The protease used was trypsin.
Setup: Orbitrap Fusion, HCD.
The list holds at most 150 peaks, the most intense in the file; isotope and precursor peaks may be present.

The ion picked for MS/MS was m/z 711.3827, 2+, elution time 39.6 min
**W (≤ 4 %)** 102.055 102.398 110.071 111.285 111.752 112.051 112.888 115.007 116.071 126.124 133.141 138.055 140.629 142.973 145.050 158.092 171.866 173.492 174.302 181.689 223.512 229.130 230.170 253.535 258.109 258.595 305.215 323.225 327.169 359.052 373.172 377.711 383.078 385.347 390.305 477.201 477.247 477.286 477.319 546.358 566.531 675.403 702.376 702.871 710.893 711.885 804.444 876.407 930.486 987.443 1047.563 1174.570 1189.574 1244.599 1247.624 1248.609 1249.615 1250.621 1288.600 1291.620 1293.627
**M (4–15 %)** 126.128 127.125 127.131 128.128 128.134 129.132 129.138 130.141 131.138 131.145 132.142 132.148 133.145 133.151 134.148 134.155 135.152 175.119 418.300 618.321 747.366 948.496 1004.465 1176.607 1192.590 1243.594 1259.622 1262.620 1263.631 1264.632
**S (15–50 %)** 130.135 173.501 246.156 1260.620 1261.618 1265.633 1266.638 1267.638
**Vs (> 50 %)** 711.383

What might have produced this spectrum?
(tmtpro)-LQEEGSVEAR, confident

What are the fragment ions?
prec++: 711.383
y2: 246.156
reporter: 130.135
reporter: 128.128
reporter: 127.131
reporter: 132.148
reporter: 131.145
reporter: 133.151
reporter: 129.138
reporter: 129.132
reporter: 130.141
reporter: 127.125
reporter: 133.145
y9: 1004.465
y6: 618.321
reporter: 131.138
y1: 175.119
reporter: 126.128
reporter: 134.155
reporter: 128.134
b1: 418.300
reporter: 134.148
reporter: 132.142
b8: 1176.607
reporter: 135.152
b6: 948.496
y7: 747.366
b3: 675.403
b7: 1047.563
a1: 390.305
prec-NH3++: 702.871
b4: 804.444
y8: 876.407
b2: 546.358
y9-NH3: 987.443
y2-NH3: 229.130
prec-H2O++: 702.376
b6-H2O: 930.486
cleaved tag: 305.215
y1-NH3: 158.092
prec++ isotope: 711.885
immonium E: 102.055
int EGSV: 373.172
reporter: 133.141
reporter: 126.124